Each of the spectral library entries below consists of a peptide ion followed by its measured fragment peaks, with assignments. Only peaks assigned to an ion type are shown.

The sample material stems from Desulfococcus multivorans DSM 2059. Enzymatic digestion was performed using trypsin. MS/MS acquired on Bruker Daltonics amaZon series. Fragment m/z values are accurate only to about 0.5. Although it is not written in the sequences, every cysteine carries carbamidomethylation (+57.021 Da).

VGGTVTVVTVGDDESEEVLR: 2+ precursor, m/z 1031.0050
• 387.1:2 "y3"
• 516.3:8 "y4"
• 596.3:5 "b7-H2O"
• 614.3:2 "b7"
• 645.4:2 "y5"
• 695.3:4 "b8-H2O"
• 713.4:4 "b8"
• 732.4:5 "y6"
• 895.6:23 "b10-H2O"
• 913.5:12 "b10"
• 952.5:3 "b11-H2O"
• 970.5:2 "b11"
• 971.5:2 "b11 iso1"
• 976.4:7 "y8"
• 1022.1:12 "prec-H2O^2"
• 1085.5:2 "b12"
• 1091.5:14 "y9"
• 1148.6:100 "y10"
• 1247.7:8 "y11"
• 1348.6:15 "y12"
• 1447.7:9 "y13"
• 1528.8:2 "y14-H2O"
• 1545.7:6 "b16"
• 1647.9:2 "y15"
• 1674.7:2 "b17"
• 1887.9:2 "y18-NH3"
Conf.: 99%

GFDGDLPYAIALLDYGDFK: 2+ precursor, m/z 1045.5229
• 294.1:14 "y2"
• 409.0:10 "y3"
• 466.1:11 "y4"
• 474.0:22 "b5-H2O"
• 492.2:12 "b5"
• 605.2:25 "b6"
• 629.2:36 "y5"
• 744.3:100 "y6"
• 857.4:46 "y7"
• 865.2:11 "b8"
• 886.0:35 "y16^2"
• 936.4:22 "b9"
• 970.5:33 "y8"
• 1031.5:19 "b10-H2O"
• 1036.4:34 "prec-H2O^2"
• 1041.6:44 "y9"
• 1042.6:13 "y9 iso1"
• 1103.4:8 "b11-NH3"
• 1120.6:37 "b11"
• 1154.7:52 "y10"
• 1233.7:46 "b12"
• 1346.8:77 "b13"
• 1461.9:12 "b14"
• 1485.9:63 "y13"
• 1624.8:16 "b15"
• 1625.9:9 "b15 iso1"
• 1797.1:22 "b17"
Conf.: 99%